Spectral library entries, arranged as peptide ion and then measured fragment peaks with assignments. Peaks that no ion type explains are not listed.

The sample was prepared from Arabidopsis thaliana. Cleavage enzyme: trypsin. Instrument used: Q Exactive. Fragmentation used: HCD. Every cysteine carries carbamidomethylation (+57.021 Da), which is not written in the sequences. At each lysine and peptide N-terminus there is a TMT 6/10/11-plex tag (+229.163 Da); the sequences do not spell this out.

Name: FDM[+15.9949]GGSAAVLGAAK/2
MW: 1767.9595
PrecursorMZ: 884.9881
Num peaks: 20
230.170 28 cleaved tag
349.242 9 a1
376.275 15 y1
377.234 5 b1
447.311 6 y2
464.268 6 a2
492.264 14 b2
518.348 3 y3
575.374 11 y4
688.456 8 y5
787.515 4 y6
847.413 4 b7-CH4SO
852.987 100 p-CH4SO^2+
858.551 3 y7
876.469 3 p-NH3^2+
929.592 4 y8
982.449 4 b8
1017.511 6 b9-CH4SO
1081.515 3 b9
1213.699 6 y12-CH4SO
Confidence in the match: 0.99

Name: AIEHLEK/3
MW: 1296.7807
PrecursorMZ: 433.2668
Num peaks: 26
110.071 7 imm H
223.155 3 internal-HL-CO
230.170 19 cleaved tag
249.098 2 internal-EH-H2O
251.150 2 internal-HL
267.108 3 internal-EH
273.212 5 a1
301.207 18 b1
331.694 1 b4-H2O^2+
340.699 22 b4^2+
362.184 1 internal-IEH-H2O
376.275 26 y1
378.232 3 y4^2+
380.192 1 internal-IEH
386.296 7 a2
397.245 2 b5^2+
414.290 27 b2
487.308 8 y2-H2O
505.317 56 y2
515.340 16 a3
543.333 100 b3
618.402 33 y3
652.397 7 a4
662.386 1 b4-H2O
680.392 15 b4
755.459 3 y4
Confidence in the match: 0.90
Next best: ALEHLEK, probability 0.10

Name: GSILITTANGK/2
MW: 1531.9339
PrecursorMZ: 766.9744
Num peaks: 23
230.170 100 cleaved tag
287.191 9 b1
374.223 19 b2
376.276 22 y1
433.298 12 y2
459.313 14 a3
487.307 27 b3
547.340 10 y3
572.397 7 a4
600.393 43 b4
618.380 13 y4
702.391 29 y5-NH3
713.475 26 b5
719.424 16 y5
758.456 31 p-NH3^2+
814.521 11 b6
820.472 38 y6
897.562 9 b7-H2O
915.569 7 b7
933.555 22 y7
986.615 6 b8
1046.640 15 y8
1100.654 8 b9
Confidence in the match: 0.99

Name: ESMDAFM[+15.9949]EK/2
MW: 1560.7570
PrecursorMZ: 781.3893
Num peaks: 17
230.170 18 cleaved tag
331.214 3 a1
359.212 7 b1
376.275 17 y1
446.243 3 b2
505.318 4 y2
588.352 5 y3-CH4SO
692.308 18 b4
749.386 100 p-CH4SO^2+
763.349 6 b5
806.461 10 y5-CH4SO
870.450 2 y5
882.424 10 a6
910.422 6 b6
993.449 3 b7-CH4SO
1122.496 3 b8-CH4SO
1139.560 5 y8-CH4SO
Confidence in the match: 0.99

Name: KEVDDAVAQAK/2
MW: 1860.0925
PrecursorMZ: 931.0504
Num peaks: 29
230.170 88 cleaved tag
376.274 50 y1
447.311 40 y2
523.296 8 b5^2+
558.818 11 b6^2+
559.436 11 a1
575.376 30 y3
587.430 25 b1
646.411 43 y4
707.901 9 b9^2+
708.404 11 b9^2+ 13C
716.464 34 b2
745.464 12 y5
815.526 15 b3
816.517 66 y6
922.047 47 p-H2O^2+
922.544 60 p-NH3^2+
1045.591 100 b5
1046.576 42 y8
1116.637 21 b6
1145.631 17 y9
1187.698 10 a7
1215.697 42 b7
1256.676 12 y10-H2O
1274.676 15 y10
1275.671 16 y10 13C
1286.734 27 b8
1414.785 32 b9
1485.831 18 b10
Confidence in the match: 0.99

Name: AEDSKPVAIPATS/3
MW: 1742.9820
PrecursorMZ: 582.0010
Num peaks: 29
141.102 8 internal-PA-CO
169.097 15 internal-PA
169.132 2 internal-PV-CO
173.092 3 internal-AT
189.087 6 y2-H2O
197.128 1 internal-PV
207.097 10 y2
230.170 5 cleaved tag
252.134 2 internal-PAT-H2O
260.124 5 y3-H2O
268.165 2 internal-PVA
270.144 9 internal-PAT
301.207 1 b1
357.176 10 y4-H2O
375.187 12 y4
430.247 2 b2
486.281 2 b5-H2O^2+
495.286 26 b5^2+
543.813 3 b6^2+
545.276 8 b3
593.347 36 b7^2+
628.865 100 b8^2+
641.415 1 internal-SKPV
685.408 42 b9^2+
733.933 1 b10^2+
769.452 5 b11^2+
989.568 1 b5
1185.682 1 b7
1256.718 1 b8
Confidence in the match: 0.99